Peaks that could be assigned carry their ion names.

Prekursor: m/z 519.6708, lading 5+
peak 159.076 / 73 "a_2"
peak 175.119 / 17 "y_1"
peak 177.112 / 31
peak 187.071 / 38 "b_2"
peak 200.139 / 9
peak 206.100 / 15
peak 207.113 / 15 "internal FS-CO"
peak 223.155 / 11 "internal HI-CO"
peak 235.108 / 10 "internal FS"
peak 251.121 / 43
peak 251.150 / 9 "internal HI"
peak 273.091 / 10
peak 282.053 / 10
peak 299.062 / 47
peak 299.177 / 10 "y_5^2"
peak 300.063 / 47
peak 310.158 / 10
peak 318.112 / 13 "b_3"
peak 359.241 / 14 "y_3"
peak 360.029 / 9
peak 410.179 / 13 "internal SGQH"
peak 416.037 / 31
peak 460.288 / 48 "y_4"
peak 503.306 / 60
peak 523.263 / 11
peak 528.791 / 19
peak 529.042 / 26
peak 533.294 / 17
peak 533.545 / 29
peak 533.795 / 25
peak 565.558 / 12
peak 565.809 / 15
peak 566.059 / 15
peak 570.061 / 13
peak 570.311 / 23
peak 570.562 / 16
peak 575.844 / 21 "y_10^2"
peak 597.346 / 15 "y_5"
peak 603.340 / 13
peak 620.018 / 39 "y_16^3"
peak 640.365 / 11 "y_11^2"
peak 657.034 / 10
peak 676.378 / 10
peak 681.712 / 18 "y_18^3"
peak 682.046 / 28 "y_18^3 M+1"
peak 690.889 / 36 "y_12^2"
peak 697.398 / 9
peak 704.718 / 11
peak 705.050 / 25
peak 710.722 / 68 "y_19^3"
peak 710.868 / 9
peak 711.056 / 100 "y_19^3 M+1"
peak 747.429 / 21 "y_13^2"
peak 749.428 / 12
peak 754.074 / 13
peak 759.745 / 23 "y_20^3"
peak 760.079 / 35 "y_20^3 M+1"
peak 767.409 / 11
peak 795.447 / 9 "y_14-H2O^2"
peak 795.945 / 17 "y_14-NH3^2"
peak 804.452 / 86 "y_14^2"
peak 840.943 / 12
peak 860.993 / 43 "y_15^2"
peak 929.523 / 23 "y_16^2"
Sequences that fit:
  DAMFSGQHINITENRAVLHTALR [0.99]
PTMs: none | Chemical formula: C111H180N36O34S | Calculated mass: 2593.3183 Da | Precursor error: -0.3 ppm | Order taken from the database: D1-A2, G6-Q7, N14-L18, A21-L22

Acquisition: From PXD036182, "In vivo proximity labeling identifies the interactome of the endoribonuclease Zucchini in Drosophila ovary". The biological source of the sample is Drosophila melanogaster. The sample: material: ovary; genotype: transgenic Zucchini-TurboID; treatment: bait: Zucchini-TurboID; extract: streptavidin-enriched biotinylated peptides. Cleavage enzyme: trypsin. These are HCD spectra acquired on Orbitrap Eclipse.